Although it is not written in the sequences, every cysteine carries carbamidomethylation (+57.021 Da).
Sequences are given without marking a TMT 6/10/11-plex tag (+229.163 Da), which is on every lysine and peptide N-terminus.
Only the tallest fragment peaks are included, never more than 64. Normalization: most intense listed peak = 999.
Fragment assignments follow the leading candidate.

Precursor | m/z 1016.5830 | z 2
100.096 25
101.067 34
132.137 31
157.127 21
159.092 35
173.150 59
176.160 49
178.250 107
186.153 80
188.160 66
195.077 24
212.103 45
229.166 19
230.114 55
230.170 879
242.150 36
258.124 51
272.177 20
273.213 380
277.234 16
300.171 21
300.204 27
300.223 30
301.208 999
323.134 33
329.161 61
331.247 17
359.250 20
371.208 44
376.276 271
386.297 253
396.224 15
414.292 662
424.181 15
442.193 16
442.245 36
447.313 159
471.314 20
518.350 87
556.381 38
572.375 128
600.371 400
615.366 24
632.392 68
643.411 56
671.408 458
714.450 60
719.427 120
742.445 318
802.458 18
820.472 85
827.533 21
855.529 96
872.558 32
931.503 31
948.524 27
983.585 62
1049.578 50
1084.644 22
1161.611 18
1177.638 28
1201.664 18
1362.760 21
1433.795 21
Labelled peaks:
Imm-W: 159.092
internal QT-18: 212.103
internal QT: 230.114
tag ion: 230.170
internal LQ: 242.150
internal WA: 258.124
internal IW-28: 272.177
a1: 273.213
internal IW: 300.171
b1: 301.208
internal WAA: 329.161
y1-17: 359.250
internal IWA: 371.208
y1: 376.276
a2: 386.297
b2: 414.292
internal IWAA: 442.245
y2: 447.313
y3: 518.350
a3: 572.375
b3: 600.371
y4-17: 615.366
y4: 632.392
a4: 643.411
b4: 671.408
a5: 714.450
y5: 719.427
b5: 742.445
y6-18: 802.458
y6: 820.472
a6: 827.533
b6: 855.529
y7-17: 931.503
y7: 948.524
b7: 983.585
y8: 1049.578
b8: 1084.644
y9: 1177.638
Hits:
1) AIWAALQTQTSNAAK: confident
Chemical formula: C85[13C]8H152N22[15N]2O26
Calculated monoisotopic mass: 2031.1519 Da
Explained intensity: 88%
Bond coverage: 14 of 14
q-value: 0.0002
From protein: UDP-glucose:glycoprotein glucosyltransferase 1 (UGGT1, Q9NYU2)
Stretches of unproven order: none

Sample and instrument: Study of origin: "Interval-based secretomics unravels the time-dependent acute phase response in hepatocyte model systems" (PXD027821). Species: Homo sapiens. Experimental condition: material: secretome (cell culture supernatant). Digestion: trypsin. The instrument in this experiment was Q Exactive.